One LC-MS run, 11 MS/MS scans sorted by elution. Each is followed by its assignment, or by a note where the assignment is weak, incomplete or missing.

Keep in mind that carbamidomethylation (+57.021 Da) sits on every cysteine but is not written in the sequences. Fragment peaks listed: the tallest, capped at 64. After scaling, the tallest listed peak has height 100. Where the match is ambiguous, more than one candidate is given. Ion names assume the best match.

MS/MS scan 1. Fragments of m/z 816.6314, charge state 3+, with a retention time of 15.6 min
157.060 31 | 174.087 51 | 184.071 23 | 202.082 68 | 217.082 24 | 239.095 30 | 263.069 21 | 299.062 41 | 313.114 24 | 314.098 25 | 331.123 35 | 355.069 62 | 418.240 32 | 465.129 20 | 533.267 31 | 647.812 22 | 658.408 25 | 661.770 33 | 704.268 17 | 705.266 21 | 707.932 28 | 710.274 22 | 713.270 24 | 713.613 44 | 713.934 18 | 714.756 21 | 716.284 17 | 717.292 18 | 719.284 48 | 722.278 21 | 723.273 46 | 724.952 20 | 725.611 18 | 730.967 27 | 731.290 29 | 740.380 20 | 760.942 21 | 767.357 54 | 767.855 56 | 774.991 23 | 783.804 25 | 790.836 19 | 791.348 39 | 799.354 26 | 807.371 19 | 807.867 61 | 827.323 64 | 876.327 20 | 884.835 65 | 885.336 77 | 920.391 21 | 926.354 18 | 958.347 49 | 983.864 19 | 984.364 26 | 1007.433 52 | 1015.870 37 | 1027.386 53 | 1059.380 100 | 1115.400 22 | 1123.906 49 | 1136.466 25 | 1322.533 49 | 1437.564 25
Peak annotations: a2 174.09, b2-H2O 184.07, b2 202.08, int(SE) 217.08, int(DM[+15.9949]) 263.07, b3-H2O 313.11, b3-NH3 314.10, b3 331.12, y3 418.24, int(SDM[+15.9949]D) 465.13, y4 533.27, y11²⁺ 661.77, y12-H2O²⁺ 710.27, y12²⁺ 719.28, y13²⁺ 783.80, y6 791.35, y14²⁺ 827.32, y15-NH3²⁺ 876.33, y15²⁺ 884.84, y15²⁺+i 885.34, y7 920.39, y16-CH4SO²⁺ 926.35, y16²⁺ 958.35, y17-CH4SO²⁺ 983.86, y17-CH4SO²⁺+i 984.36, y8 1007.43, y17²⁺ 1015.87, y18-CH4SO²⁺ 1027.39, y18²⁺ 1059.38, y19-NH3²⁺ 1115.40, y19²⁺ 1123.91, y9 1136.47, y11 1322.53, y12 1437.56
Top candidate: NSESDM[+15.9949]DSEDGEESEEEDRDK [0.99]

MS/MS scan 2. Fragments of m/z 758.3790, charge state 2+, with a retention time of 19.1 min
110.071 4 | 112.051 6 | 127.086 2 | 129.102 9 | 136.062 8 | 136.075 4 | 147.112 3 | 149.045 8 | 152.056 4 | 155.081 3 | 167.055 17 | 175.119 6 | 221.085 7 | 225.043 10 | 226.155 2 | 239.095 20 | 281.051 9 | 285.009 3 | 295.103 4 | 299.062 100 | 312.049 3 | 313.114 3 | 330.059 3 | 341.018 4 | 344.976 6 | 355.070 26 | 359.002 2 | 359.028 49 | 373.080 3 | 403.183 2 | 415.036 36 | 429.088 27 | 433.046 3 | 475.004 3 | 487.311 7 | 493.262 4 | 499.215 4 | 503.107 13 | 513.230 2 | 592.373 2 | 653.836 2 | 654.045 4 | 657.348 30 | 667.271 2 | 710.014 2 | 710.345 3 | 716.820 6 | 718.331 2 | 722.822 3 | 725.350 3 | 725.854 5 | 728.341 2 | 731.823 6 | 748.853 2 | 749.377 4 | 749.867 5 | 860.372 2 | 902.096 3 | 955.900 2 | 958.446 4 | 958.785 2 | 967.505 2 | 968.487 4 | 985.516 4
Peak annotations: y1 175.12, b4 403.18, y4 487.31, y9²⁺ 493.26, b5-H2O 513.23, y12²⁺ 657.35, precursor-H2O²⁺ 749.38, precursor-NH3²⁺ 749.87, y9-H2O 967.51, y9-NH3 968.49, y9 985.52
Top candidate: SDISQPASQDGVRR [0.90]

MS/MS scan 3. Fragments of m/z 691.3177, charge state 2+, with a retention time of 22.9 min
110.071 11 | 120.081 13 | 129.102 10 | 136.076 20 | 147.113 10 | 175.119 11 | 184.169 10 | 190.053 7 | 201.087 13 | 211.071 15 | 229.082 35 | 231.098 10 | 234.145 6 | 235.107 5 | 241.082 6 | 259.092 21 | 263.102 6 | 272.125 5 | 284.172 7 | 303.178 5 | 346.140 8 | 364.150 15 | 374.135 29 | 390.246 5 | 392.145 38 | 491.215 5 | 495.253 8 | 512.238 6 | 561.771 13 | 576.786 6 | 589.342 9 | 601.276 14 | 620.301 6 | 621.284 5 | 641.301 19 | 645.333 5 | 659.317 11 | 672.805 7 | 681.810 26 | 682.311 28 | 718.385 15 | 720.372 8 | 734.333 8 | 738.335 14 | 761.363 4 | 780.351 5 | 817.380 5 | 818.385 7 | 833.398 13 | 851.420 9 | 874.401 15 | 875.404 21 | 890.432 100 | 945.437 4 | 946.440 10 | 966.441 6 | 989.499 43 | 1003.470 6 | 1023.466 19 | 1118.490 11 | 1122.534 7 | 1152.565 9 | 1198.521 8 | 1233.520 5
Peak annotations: H immonium 110.07, y1-H2O 129.10, y1 147.11, a2 231.10, b2-H2O 241.08, b2 259.09, int(VGD) 272.13, y2 284.17, y9²⁺ 512.24, y10²⁺ 561.77, y5 601.28, precursor-H2O²⁺ 681.81, precursor-H2O²⁺+i 682.31, y6 738.34, b7 780.35, y7 851.42, y8 966.44, y9 1023.47, y10 1122.53
Top candidate: EEVGDLHGEMHK with an M+1 precursor [0.90]

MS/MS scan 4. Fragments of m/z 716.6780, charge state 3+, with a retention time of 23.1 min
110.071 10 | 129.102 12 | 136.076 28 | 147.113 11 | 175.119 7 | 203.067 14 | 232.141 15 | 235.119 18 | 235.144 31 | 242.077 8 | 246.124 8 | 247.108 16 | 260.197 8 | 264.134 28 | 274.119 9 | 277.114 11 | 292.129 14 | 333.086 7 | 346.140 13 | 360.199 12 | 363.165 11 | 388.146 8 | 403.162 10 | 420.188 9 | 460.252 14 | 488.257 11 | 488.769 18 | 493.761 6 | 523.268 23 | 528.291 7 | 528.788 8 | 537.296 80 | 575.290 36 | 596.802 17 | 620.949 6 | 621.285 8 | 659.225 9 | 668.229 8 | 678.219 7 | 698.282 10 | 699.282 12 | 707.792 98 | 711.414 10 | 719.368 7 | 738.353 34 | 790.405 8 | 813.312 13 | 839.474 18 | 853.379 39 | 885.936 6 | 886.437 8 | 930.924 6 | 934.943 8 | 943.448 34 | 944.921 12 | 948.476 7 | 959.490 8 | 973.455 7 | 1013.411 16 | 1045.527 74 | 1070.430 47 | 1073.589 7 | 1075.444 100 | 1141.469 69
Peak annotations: H immonium 110.07, y1-H2O 129.10, Y immonium 136.08, y1 147.11, a2 235.14, y2 260.20, y8²⁺ 488.77, y9-H2O²⁺ 528.29, y9-NH3²⁺ 528.79, y9²⁺ 537.30, y6 711.41, y7 839.47, y15²⁺ 885.94, y15²⁺+i 886.44, y16-NH3²⁺ 934.94, y16²⁺ 943.45, b16²⁺ 944.92, y9 1073.59, b9 1075.44
Top candidate: YVDSSHDRDPHQLNSHLK [0.90]
Probable co-eluting peptide: QYAGCDYSQQGR/2 at m/z 716.80, with y1 175.12, y2 232.14, b2 292.13, y3 360.20, b3 363.17, b4 420.19, y4 488.26, y5 575.29, y6 738.35, y7 853.38, y8 1013.41, y9 1070.43, y10 1141.47

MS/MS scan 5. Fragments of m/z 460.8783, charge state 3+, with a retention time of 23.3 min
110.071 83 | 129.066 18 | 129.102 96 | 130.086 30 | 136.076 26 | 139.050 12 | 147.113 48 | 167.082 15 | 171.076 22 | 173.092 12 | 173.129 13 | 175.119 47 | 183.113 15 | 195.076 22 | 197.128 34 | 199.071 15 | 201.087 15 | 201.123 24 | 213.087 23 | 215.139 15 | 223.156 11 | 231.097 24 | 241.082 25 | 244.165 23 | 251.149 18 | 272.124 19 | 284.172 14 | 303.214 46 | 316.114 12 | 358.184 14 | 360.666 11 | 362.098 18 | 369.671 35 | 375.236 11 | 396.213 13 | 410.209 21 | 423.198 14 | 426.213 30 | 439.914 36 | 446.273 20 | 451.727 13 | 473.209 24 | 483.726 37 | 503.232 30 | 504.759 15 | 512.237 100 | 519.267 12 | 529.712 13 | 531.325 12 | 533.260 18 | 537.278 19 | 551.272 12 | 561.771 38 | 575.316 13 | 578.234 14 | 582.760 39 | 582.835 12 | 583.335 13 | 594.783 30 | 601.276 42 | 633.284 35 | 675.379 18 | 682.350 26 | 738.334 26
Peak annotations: H immonium 110.07, y1-H2O 129.10, y1-NH3 130.09, y1 147.11, a2 231.10, b2-H2O 241.08, int(VGD) 272.12, y2 284.17, y6-H2O²⁺ 360.67, y6²⁺ 369.67, int(GDLH) 423.20, y7²⁺ 426.21, y8²⁺ 483.73, y9-H2O²⁺ 503.23, y9²⁺ 512.24, y10²⁺ 561.77, y5 601.28, y6 738.33
Top candidate: EEVGDLHGEMHK [0.99]

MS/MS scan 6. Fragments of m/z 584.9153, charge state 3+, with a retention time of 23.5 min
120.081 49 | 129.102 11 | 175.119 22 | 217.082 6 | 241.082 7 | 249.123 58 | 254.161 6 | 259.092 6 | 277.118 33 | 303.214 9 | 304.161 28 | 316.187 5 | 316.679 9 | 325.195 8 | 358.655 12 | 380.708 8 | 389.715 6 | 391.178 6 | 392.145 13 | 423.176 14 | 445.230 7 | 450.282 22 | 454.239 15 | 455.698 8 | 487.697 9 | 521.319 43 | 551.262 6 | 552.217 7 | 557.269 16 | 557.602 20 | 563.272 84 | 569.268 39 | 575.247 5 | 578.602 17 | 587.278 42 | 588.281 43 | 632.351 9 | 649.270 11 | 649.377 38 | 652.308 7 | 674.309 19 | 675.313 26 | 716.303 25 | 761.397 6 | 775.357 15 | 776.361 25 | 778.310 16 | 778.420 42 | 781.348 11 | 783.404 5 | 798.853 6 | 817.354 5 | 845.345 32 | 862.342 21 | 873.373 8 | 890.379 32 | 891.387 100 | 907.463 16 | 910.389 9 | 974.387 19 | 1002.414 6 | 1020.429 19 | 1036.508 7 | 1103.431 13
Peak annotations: y1-H2O 129.10, y5 649.27, y6 778.31, b8 862.34, y7-H2O 873.37, y7 891.39
Top candidate: KASEDESDLEDEEEK [0.60] or anything else [0.40]
Probable co-eluting peptide: RPAEDM[+15.9949]EEEQAFKR/3 at m/z 584.60, with y1 175.12, b2 254.16, y2 303.21, y3 450.28, b4 454.24, y4 521.32, b5 569.27, y5 649.38, b6 716.30, y6 778.42, b7 845.35, y7 907.46, b8 974.39, y8 1036.51, b9 1103.43

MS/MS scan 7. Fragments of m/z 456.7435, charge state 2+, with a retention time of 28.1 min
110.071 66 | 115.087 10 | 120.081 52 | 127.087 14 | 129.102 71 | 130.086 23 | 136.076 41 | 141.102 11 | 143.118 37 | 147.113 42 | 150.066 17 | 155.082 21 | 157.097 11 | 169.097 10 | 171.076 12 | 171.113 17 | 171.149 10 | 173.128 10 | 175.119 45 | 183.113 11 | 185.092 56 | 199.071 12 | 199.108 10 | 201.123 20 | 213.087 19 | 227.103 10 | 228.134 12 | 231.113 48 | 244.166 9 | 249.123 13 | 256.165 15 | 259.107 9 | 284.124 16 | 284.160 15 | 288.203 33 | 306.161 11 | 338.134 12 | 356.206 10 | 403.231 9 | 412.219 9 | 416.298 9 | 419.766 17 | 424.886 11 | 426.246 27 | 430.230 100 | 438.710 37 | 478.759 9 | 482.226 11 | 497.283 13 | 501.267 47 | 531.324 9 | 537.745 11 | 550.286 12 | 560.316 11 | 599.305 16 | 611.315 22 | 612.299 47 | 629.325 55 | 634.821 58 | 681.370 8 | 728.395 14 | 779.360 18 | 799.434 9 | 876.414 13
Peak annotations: y1-H2O 129.10, y1-NH3 130.09, y1 147.11, a2 157.10, b2 185.09, a3 256.17, int(PGE) 284.12, b3 284.16, y6-H2O²⁺ 306.16, b4 412.22, y4 430.23, y5 501.27, y6-H2O 611.32, y6-NH3 612.30, y6 629.33, y7 728.40, y8 799.43
Top candidate: [+42.0106]-AAVQAPGEK [0.99]

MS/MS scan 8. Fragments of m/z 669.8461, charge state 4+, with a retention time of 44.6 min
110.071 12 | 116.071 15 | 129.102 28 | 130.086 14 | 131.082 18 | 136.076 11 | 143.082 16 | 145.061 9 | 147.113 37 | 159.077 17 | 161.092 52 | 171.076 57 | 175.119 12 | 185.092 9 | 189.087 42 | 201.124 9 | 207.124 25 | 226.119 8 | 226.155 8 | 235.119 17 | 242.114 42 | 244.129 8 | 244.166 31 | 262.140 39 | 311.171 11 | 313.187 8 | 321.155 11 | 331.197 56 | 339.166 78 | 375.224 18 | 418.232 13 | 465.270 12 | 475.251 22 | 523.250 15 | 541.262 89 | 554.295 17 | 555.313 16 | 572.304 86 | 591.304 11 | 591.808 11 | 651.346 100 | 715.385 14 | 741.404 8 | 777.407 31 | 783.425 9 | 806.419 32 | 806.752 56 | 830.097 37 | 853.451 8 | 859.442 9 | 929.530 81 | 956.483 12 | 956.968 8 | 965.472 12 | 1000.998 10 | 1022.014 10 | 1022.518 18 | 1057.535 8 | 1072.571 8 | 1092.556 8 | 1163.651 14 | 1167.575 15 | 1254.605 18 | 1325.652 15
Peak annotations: H immonium 110.07, y1-H2O 129.10, y1-NH3 130.09, y1 147.11, a2 161.09, b2-H2O 171.08, b2 189.09, b3-H2O 242.11, y2-H2O 244.13, y2 262.14, y3 375.22, y9²⁺ 465.27, int(PSGSLI) 555.31, y20³⁺ 715.39, y22³⁺ 777.41, y23³⁺ 806.42, y23³⁺+i 806.75, y24³⁺ 830.10, y9 929.53, y20²⁺ 1072.57, y11 1163.65
Top candidate: TSASGEEANSRPVVQPHPSGSLIIDK [0.90]

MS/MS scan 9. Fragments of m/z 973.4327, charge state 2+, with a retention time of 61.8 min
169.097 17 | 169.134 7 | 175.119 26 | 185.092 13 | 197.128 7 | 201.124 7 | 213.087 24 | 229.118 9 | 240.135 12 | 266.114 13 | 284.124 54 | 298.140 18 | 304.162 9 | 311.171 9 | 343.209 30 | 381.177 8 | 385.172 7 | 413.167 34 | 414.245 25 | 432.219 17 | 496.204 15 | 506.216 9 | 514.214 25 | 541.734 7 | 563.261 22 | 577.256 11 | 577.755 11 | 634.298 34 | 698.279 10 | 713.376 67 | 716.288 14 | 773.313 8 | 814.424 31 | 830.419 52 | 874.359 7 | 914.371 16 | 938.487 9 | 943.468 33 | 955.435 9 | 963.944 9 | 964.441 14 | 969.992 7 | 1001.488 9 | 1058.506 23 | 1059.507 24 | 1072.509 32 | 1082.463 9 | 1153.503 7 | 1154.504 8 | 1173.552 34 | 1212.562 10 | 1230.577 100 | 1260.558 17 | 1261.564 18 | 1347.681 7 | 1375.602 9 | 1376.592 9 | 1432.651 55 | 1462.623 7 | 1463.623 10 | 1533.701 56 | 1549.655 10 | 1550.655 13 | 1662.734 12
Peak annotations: int(PA) 169.10, y1 175.12, a2 185.09, b2 213.09, int(APA) 240.14, b3-H2O 266.11, b3 284.12, int(PAE) 298.14, y3 343.21, a4 385.17, b4 413.17, y4 414.25, b5-H2O 496.20, b5 514.21, b6-H2O 698.28, y7 713.38, b6 716.29, b7 773.31, y8 814.42, b8 874.36, y9 943.47, y10 1072.51, y11 1173.55, y12-H2O 1212.56, y12 1230.58, y13 1432.65, y14 1533.70, y15 1662.73
Top candidate: DPAETW[+15.9949]GTEETPAMAPAR [0.99]

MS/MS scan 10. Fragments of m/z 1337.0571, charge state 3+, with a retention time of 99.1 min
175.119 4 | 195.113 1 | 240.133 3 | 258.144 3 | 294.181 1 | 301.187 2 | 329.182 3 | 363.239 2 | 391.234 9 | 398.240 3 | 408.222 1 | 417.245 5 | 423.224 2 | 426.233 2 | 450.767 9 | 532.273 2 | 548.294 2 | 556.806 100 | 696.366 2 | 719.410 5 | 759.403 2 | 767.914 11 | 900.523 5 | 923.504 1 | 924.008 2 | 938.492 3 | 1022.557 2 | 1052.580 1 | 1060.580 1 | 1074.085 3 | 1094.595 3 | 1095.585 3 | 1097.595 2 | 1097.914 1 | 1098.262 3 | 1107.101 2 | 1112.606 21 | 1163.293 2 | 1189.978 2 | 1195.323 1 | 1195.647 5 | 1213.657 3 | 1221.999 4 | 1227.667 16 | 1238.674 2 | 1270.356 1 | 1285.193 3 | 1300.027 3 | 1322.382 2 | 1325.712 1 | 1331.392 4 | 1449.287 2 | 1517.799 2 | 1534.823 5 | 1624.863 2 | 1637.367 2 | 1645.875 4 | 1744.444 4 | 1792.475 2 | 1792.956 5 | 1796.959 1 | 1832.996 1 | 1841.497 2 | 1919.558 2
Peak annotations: y1 175.12, int(PP) 195.11, b3-H2O 240.13, b3 258.14, int(PPV) 294.18, a4 301.19, b4 329.18, int(PPPV) 391.23, a5 398.24, b5-H2O 408.22, y3 417.25, int(PPID) 423.22, b5 426.23, y7²⁺ 450.77, y4 532.27, y9-NH3²⁺ 548.29, y9²⁺ 556.81, int(PDVLRD) 696.37, b8 719.41, y13-NH3²⁺ 759.40, y13²⁺ 767.91, y7 900.52, y16²⁺ 923.50, y16²⁺+i 924.01, y18²⁺ 1022.56, y9-H2O 1094.60, y9-NH3 1095.59, y20-H2O²⁺ 1097.60, y9 1112.61, y22²⁺ 1213.66, y36³⁺ 1270.36, precursor-NH3³⁺ 1331.39, b29²⁺ 1449.29, y13-NH3 1517.80, y13 1534.82, y30-NH3²⁺ 1637.37, y30²⁺ 1645.88, y33²⁺ 1792.48, b35²⁺ 1796.96
Top candidate: LSGAPPPVPPASVRPCLTPAPTPTIPPIDPDVLRDLER [0.90]

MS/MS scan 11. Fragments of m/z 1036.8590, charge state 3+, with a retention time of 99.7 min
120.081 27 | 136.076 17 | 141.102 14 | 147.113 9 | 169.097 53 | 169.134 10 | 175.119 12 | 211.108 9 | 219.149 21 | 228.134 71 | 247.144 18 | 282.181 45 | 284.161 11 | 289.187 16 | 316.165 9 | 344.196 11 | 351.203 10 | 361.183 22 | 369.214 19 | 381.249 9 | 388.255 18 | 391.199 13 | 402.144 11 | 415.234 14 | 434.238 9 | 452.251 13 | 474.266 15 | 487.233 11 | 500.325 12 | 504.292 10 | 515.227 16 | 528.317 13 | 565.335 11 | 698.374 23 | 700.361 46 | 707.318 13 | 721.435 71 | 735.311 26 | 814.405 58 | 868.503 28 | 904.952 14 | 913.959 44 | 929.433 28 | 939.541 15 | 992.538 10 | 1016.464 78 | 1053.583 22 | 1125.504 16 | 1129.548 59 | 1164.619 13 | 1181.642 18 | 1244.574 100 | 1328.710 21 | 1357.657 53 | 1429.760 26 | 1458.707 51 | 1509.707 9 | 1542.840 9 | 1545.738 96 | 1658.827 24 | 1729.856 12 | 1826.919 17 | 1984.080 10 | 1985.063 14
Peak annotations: F immonium 120.08, Y immonium 136.08, y1 147.11, b2-NH3 211.11, b2 228.13, int(PVS) 284.16, y3 289.19, int(AFP) 316.17, y4 388.26, b3 391.20, int(PSCG) 402.14, int(PHVVA) 504.29, int(PSCGI) 515.23, a6 707.32, y7 721.44, b6 735.31, y8 868.50, y9 939.54, y19²⁺ 992.54, y10 1053.58, b10 1125.50, y11-NH3 1164.62, y11 1181.64, y12 1328.71, y13 1429.76, y14 1542.84, y19 1984.08
Top candidate: LNYPSCGIGYPVSSALTFQNAFPHVVAAK [0.99]
Probable co-eluting peptide: VFPALSTLDLSDNPELGER/2 at m/z 1037.03, with y1 175.12, b2 247.14, b3 344.20, y3 361.18, b4 415.23, y4 474.27, b5 528.32, y6 700.36, y7 814.41, y8 929.43, y9 1016.46, y10 1129.55, y11 1244.57, y12 1357.66, y13 1458.71, y14 1545.74, y15 1658.83, y16 1729.86, y17 1826.92

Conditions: The origin of the sample is Mus musculus. Conditions of this sample: strain: Min6; material: pancreatic beta cell line cells; treatment: anti-Flag pull-down; extract: Flag immunoprecipitation eluate. Proteins were proteolysed with trypsin. Note that the data were acquired on Orbitrap Fusion Lumos with HCD fragmentation.